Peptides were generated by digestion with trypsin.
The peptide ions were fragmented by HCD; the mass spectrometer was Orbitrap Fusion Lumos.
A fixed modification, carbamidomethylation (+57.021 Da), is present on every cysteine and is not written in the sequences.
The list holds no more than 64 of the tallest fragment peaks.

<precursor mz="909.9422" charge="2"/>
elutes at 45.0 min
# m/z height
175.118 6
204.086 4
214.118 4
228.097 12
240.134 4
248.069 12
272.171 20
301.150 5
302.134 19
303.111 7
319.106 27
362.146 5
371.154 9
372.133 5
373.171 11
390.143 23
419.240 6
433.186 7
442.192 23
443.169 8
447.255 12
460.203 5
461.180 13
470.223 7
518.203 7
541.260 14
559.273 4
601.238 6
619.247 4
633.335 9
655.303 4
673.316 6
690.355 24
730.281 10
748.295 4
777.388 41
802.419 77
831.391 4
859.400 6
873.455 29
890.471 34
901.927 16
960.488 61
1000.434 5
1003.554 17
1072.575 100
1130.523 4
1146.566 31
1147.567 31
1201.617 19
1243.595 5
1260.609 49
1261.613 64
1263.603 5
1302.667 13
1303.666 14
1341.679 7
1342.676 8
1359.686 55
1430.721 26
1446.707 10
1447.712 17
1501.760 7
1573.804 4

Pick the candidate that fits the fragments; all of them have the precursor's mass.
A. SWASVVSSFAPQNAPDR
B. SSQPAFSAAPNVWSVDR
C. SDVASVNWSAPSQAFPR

Answer: C
The number of matched b and y ions is 1 for A, 2 for B and 16 for C.

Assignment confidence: 0.99
Marked peaks:
175.118 → y1
214.118 → int VN
272.171 → y2
301.150 → int SVN
302.134 → b3
373.171 → b4
419.240 → y3
442.192 → b5-H2O
460.203 → b5
541.260 → b6-H2O
559.273 → b6
655.303 → b7-H2O
673.316 → b7
802.419 → y7
859.400 → b8
873.455 → y8
960.488 → y9
1000.434 → b10-NH3
1146.566 → y10
1147.567 → y10 iso1
1260.609 → y11
1261.613 → y11 iso1
1359.686 → y12
1446.707 → y13
1447.712 → y13 iso1